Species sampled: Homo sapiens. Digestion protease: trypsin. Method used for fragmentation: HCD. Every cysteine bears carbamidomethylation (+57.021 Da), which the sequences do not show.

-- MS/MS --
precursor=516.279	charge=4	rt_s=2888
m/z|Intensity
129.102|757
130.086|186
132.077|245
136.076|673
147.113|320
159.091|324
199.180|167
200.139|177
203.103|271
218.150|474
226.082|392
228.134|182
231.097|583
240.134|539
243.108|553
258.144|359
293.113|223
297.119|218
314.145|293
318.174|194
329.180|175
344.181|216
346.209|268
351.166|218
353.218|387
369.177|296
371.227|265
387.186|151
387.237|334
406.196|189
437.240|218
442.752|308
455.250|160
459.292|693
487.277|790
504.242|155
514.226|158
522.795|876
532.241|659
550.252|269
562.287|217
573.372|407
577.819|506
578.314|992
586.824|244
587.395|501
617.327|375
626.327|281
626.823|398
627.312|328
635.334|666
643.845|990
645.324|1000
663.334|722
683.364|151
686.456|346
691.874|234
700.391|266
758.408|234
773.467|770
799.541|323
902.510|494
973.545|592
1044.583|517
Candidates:
- EKEYLLNQAAEWKLQAK [99%]
Modified residues: none | Formula: C94H148N24O28 | Share of listed intensity explained: 72% | Cleavages seen: 14 of 16 | Protein's organism: Homo sapiens | Observed mass: 2061.087 Da
Annotation:
147.113: y1
218.150: y2
346.209: y3
459.292: y4
773.467: y6
387.237: y6^2
902.510: y7
973.545: y8
487.277: y8^2
1044.583: y9
522.795: y9^2
586.824: y10^2
643.845: y11^2
700.391: y12^2
258.144: b2
387.186: b3
550.252: b4
663.334: b5
645.324: b11^2
129.102: y1-H2O
130.086: y1-NH3
200.139: y2-H2O
329.180: y3-NH3
442.752: y7-H2O^2
577.819: y10-H2O^2
578.314: y10-NH3^2
635.334: y11-NH3^2
691.874: y12-NH3^2
240.134: b2-H2O
369.177: b3-H2O
532.241: b4-H2O
758.408: b6-H2O
228.134: internal-LN
243.108: internal-NQ
293.113: internal-EY
314.145: internal-NQA
406.196: internal-EYL
136.076: imm(Y)
159.091: imm(W)